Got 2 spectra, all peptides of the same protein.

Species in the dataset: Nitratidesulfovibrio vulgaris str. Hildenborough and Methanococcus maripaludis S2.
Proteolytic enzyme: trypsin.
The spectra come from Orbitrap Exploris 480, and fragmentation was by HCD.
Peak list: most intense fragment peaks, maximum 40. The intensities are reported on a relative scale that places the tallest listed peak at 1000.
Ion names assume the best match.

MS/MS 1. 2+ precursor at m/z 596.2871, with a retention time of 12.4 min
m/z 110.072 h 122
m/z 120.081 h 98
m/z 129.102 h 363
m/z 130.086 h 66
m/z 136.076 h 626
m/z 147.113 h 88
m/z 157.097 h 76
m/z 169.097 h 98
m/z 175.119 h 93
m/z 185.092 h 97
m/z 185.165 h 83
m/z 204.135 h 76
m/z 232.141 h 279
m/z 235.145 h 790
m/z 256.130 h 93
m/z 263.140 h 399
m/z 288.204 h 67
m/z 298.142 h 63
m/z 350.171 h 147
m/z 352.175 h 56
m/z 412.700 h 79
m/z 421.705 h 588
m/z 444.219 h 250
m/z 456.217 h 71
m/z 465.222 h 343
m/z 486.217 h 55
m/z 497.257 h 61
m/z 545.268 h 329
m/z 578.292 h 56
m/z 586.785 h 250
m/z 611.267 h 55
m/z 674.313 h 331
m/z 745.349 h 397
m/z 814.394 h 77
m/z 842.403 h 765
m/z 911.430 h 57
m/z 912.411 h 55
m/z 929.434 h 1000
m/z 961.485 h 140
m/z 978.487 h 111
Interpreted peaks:
175.12  y1 +R
232.14  y2 +G
444.22  y4 +PD
545.27  y5 +T
674.31  y6 +E
745.35  y7 +A
842.40  y8 +P
421.71  y8^2+
929.43  y9 +S
465.22  y9^2+
263.14  b2 +YV
350.17  b3 +S
412.70  y8-18^2+
911.43  y9-18
912.41  y9-17
456.22  y9-18^2+
235.15  a2
157.10  int. SP-28
169.10  int. PA
185.09  int. SP
256.13  int. SPA
298.14  int. PAE
611.27  int. PAETPD
136.08  Y immonium
Peptide: YVSPAETPDGR
ID confidence: firm, 99%

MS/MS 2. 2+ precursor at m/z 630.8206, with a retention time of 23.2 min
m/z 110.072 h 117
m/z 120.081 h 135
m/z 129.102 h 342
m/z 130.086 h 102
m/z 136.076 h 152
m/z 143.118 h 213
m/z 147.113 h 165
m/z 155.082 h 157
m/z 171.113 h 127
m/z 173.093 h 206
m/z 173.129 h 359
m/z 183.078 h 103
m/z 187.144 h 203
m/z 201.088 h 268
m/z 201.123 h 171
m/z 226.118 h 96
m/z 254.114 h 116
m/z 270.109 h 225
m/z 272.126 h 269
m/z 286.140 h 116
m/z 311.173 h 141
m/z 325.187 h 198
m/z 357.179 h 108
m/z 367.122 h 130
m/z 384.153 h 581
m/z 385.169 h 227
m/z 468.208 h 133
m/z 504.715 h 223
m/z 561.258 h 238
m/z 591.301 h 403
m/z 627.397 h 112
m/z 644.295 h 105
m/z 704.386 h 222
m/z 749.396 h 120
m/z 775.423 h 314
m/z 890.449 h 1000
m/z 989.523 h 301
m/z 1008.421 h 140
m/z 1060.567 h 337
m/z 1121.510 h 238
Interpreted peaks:
147.11  y1 +K
591.30  y5
704.39  y6 +I
775.42  y7 +A
890.45  y8 +D
989.52  y9 +V
201.09  b2 +EA
272.13  b3 +A
129.10  y1-18
130.09  y1-17
183.08  b2-18
254.11  b3-18
468.21  b5-18
173.09  a2
143.12  int. AV-28
171.11  int. AV
173.13  int. IS-28
201.12  int. IS
286.14  int. AVD
357.18  int. AAVD
Peptide: EAAVDAISEVEK
ID confidence: firm, 99%

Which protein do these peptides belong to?
Formylmethanofuran--tetrahydromethanopterin formyltransferase (ftr, Q6LWU5, Methanococcus maripaludis).

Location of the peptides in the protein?
YVSPAETPDGR (59-69), EAAVDAISEVEK (184-195).

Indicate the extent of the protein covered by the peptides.
Sequence coverage is 8% (23 of 302 residues).